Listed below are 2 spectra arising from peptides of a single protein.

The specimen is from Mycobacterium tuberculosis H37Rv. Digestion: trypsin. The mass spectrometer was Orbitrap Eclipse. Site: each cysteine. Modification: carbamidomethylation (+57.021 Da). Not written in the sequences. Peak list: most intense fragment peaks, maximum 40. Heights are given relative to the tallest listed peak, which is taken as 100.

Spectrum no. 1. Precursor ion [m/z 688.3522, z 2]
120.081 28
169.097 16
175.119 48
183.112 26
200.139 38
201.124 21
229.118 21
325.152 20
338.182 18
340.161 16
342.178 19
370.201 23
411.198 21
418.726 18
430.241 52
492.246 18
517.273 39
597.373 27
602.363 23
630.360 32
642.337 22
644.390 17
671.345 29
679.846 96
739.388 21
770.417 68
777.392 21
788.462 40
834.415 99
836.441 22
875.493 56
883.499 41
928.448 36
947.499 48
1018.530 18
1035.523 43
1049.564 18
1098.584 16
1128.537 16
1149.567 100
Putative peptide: AAAGSALGM(ox)LSPTGR
Est. probability: 0.99
Matched peaks:
y1	175.12
b5-H2O	340.16
b6-H2O	411.20
y4	430.24
y5	517.27
y6	630.36
p-NH3++	679.85
y8-CH4SO	770.42
y7	777.39
y8	834.42
y9-CH4SO	883.50
b11-H2O	928.45
y9	947.50
y10	1018.53
y12-CH4SO	1098.58
Likely co-fragmented peptide: QVNCSVSSAGVLR, charge 2, m/z 688.85; its peaks: b3 342.18, y6 602.36, y8 788.46, y9 875.49, y10 1035.52, y11 1149.57

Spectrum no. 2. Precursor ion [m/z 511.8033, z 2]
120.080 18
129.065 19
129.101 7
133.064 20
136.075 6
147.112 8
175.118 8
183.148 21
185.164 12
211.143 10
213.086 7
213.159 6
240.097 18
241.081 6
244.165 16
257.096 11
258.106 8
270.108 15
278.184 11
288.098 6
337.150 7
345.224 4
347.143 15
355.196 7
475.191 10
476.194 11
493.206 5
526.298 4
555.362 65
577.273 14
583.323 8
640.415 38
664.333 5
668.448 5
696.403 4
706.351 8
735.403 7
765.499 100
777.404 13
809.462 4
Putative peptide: EQPLPLGLR
Est. probability: 0.99
Matched peaks:
y1	175.12
int PL-CO	183.15
int PL	211.14
b2-H2O	240.10
b2-NH3	241.08
b2	258.11
y5++	278.18
b3-H2O	337.15
y3	345.22
y5	555.36
y6	668.45
b7	735.40
y7	765.50

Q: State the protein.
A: Phthioceranic/hydroxyphthioceranic acid synthase (pks2, P9WQE9).